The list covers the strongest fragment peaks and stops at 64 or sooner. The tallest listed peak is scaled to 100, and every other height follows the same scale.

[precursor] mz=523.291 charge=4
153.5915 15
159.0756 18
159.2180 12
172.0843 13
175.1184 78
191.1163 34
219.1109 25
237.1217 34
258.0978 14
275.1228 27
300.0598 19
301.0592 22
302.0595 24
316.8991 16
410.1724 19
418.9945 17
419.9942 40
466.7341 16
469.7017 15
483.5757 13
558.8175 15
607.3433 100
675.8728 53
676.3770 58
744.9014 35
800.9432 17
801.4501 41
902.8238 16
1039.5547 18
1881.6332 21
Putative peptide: SAFALLHHPLLRPFWER
Assignment confidence: highly likely, 90%
Could also be: none found
Monoisotopic mass: 2089.1374 Da
Bonds covered: 5 of 16
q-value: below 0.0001
Protein: Glutathionylspermidine synthase pre-ATP-grasp-like domain-containing protein (NITMOv2_4077, A0A0K2GHR0)
Taxon: Nitrospira moscoviensis
Observed mass: 2089.135 Da
Residues whose order the peaks leave open: S1-A2, F3-H7, L10-E16
Matched peaks: 175.12 = y(1) | 558.82 = y(8)++ | 607.34 = y(9)++ | 675.87 = y(10)++ | 159.08 = b(2) | 676.38 = y(10)++ iso1

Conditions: The biological material was derived from Nitrospira moscoviensis. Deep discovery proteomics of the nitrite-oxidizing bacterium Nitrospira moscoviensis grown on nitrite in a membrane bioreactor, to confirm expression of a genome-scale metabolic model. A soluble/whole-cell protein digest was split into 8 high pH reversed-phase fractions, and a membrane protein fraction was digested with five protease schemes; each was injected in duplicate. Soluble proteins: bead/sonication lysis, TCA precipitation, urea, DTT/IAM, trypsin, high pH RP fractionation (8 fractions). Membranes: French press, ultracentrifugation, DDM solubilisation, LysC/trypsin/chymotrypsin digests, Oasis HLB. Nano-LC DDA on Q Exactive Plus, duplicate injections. Sample conditions: run type: fraction series; strain: M-1; genome: NZ_CP011801.1; material: cells; medium: NOB mineral salts medium with nitrite; setting: membrane bioreactor, steady state; extract: soluble protein fraction, high pH reversed-phase fractionated; fraction: high pH fraction 8. Digestion enzyme: trypsin.